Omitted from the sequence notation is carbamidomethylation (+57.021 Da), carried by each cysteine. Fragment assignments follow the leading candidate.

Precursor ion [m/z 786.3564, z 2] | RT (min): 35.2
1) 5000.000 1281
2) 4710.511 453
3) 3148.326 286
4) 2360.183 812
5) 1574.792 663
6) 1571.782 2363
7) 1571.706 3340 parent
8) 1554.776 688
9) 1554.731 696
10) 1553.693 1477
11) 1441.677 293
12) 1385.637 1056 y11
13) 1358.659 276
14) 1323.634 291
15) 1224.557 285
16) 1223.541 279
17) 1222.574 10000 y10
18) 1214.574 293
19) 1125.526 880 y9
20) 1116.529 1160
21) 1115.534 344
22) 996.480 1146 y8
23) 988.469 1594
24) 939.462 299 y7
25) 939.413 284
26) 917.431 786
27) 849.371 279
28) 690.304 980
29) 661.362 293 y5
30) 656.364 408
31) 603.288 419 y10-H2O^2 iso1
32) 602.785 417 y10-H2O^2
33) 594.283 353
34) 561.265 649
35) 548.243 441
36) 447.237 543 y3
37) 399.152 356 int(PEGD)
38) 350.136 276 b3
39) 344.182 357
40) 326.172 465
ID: EGYPEGDYTLYHK
Probability: 0.99
Theoretical neutral mass: 1570.6940 Da | Mass error: +2.7 ppm | Share of listed intensity explained: 51% | Bond coverage: 7 of 12 | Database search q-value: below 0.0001 | Residues the ladder does not order: E1-G2, D7-Y8, T9-L10, Y11-K13

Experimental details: organism=Adineta vaga. Sample conditions: material: whole animal soluble protein extract. Digestion of the proteins employed trypsin. Measured on timsTOF Pro.